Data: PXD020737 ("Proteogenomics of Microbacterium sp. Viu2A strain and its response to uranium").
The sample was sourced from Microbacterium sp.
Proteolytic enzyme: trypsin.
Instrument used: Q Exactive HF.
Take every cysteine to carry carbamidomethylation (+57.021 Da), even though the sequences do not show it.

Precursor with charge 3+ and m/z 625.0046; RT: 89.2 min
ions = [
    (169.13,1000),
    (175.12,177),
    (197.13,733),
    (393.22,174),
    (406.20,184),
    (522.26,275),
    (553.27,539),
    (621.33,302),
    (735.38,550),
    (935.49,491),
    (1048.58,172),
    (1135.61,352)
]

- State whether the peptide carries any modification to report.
  No reportable modification.

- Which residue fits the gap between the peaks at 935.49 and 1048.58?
  A gap of 113.09 fits leucine or isoleucine (L/I), residue mass 113.08.

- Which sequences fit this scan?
  VPVFTGHSLSINVEFAR
Confidence: firm, 99%

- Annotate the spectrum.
  169.13: a2
175.12: y1
197.13: b2
393.22: y3
522.26: y4
621.33: y5
735.38: y6
935.49: y8
1048.58: y9
1135.61: y10